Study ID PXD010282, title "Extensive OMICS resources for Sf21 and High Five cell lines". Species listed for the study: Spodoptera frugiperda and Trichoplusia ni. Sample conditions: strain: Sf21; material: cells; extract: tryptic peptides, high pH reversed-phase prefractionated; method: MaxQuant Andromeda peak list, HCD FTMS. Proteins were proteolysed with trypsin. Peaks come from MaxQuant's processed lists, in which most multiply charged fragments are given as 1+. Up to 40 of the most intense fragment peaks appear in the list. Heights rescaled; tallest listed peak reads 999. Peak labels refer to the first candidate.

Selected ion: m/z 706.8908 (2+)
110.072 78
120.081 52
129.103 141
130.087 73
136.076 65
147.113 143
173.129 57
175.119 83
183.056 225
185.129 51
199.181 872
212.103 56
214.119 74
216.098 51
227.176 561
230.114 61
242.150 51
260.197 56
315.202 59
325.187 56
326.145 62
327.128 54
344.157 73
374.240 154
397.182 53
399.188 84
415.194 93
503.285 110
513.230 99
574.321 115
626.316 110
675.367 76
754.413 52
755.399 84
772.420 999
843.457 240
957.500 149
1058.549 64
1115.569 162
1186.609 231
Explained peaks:
- y1, 147.113
- y2, 260.197
- y3, 374.240
- y4, 503.285
- y5, 574.321
- y6, 675.367
- y7, 772.420
- y8, 843.457
- y9, 957.500
- y10, 1058.549
- y11, 1115.569
- y12, 1186.609
- b2, 227.176
- y1-H2O, 129.103
- y1-NH3, 130.087
- y7-H2O, 754.413
- y7-NH3, 755.399
- a2, 199.181
- LA internal, 185.129
- AGT-H2O internal, 212.103
- TN internal, 216.098
- AGT internal, 230.114
- LAG internal, 242.150
- AGTN internal, 344.157
- PTAE internal, 399.188
- PTAEN internal, 513.230
- PTAENL internal, 626.316
Rank 1: LLAGTNAPTAENLK - firm
Precursor mass error: -0.0 ppm
Bonds covered: 12 of 13
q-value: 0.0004
Measured neutral mass: 1411.767 Da
Order not fixed by the main ion series: none